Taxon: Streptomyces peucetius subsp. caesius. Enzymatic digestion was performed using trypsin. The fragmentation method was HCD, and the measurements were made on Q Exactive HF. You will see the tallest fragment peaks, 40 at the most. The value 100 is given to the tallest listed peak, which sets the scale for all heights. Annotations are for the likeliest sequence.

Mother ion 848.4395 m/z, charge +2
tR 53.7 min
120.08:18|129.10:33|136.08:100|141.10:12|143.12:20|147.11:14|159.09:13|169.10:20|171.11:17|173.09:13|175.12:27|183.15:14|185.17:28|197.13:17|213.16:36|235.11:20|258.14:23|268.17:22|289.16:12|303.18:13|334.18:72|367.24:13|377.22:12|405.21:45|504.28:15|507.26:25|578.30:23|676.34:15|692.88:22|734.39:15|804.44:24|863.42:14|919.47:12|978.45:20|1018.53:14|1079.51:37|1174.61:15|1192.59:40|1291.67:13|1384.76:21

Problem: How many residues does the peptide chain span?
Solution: The peptide is 16 residues long.

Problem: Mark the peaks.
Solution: y1 at 147.11, y4 at 507.26, y5 at 578.30, y7 at 734.39, y8 at 863.42, y9 at 978.45, y10 at 1079.51, y11 at 1192.59, y12 at 1291.67, b2 at 171.11, b3 at 334.18, b4 at 405.21, b5 at 504.28, y1-H2O at 129.10, y2-NH3 at 258.14, a2 at 143.12, a4 at 377.22, AT internal at 173.09, VL-CO internal at 185.17, VL internal at 213.16, YA internal at 235.11, imm Y at 136.08

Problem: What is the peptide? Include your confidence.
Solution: GLYAVLTDEGVATMQK
Posterior probability: 99%